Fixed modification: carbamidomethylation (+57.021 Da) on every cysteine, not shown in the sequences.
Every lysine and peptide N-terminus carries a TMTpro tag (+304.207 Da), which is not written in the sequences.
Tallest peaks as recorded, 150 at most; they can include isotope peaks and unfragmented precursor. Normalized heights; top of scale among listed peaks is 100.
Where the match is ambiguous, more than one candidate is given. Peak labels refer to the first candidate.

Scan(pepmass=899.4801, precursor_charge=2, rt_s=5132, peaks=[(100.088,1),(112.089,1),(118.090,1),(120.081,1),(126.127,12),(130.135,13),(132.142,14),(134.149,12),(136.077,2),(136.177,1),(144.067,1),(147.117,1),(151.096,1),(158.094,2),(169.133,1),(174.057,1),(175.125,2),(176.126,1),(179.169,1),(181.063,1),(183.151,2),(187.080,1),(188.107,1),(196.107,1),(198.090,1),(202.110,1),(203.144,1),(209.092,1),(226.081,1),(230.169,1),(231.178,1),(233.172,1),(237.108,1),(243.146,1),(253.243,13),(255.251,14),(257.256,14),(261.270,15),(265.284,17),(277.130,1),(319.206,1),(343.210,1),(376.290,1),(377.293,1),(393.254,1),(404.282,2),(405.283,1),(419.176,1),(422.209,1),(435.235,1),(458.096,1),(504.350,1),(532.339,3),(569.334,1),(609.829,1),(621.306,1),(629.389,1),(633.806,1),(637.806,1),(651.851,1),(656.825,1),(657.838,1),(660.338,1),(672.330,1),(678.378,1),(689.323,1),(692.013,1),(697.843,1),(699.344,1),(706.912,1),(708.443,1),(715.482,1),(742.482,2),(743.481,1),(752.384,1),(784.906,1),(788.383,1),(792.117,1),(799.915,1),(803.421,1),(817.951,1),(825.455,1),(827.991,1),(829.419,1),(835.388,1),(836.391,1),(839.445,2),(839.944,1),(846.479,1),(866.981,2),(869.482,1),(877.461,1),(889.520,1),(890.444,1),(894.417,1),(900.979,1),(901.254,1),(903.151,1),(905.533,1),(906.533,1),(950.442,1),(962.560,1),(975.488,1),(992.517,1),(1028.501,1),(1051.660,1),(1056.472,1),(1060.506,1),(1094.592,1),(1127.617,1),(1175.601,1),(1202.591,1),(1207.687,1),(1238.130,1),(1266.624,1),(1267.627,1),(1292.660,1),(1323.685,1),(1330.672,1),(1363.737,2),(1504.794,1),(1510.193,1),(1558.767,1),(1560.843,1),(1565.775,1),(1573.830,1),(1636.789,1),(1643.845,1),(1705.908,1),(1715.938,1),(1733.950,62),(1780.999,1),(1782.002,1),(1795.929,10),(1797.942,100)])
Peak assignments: [(112.089, "Imm-R-NH3"), (126.127, "reporter"), (130.135, "reporter"), (132.142, "reporter"), (134.149, "reporter"), (136.077, "Imm-Y"), (158.094, "y1-NH3+"), (376.290, "a1+"), (404.282, "b1+"), (405.283, "b1+ 13C"), (435.235, "y3+"), (504.350, "a2+"), (532.339, "b2+"), (629.389, "b3+"), (633.806, "y11++"), (689.323, "y12-NH3++"), (697.843, "y12++"), (742.482, "b4+"), (743.481, "b4+ 13C"), (829.419, "y8-CH4SO+"), (905.533, "b5+"), (906.533, "b5+ 13C"), (962.560, "b6+"), (1056.472, "y9+"), (1266.624, "y11+"), (1267.627, "y11+ 13C"), (1363.737, "b10+")]
Plausible peptides: {"VQPIYGGTNEIM[Oxidation]R": "90%"}
Mods: oxidation on M12; Molecular formula: C72[13C]7H129N19[15N]2O24S; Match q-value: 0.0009; Measured neutral mass: 1796.946 Da

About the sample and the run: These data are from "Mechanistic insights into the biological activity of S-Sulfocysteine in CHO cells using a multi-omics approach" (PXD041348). The sample was prepared from Cricetulus griseus. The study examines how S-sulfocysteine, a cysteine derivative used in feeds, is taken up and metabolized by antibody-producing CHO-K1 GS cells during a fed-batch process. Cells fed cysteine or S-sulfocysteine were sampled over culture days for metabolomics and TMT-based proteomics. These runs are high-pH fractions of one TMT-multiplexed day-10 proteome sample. Conditions of this sample: run type: fraction series; strain: CHO-K1 GS; material: cells; extract: tryptic peptides, high pH reversed-phase fraction; fraction: fraction 3. The sample was digested using trypsin. Spectra from timsTOF Pro.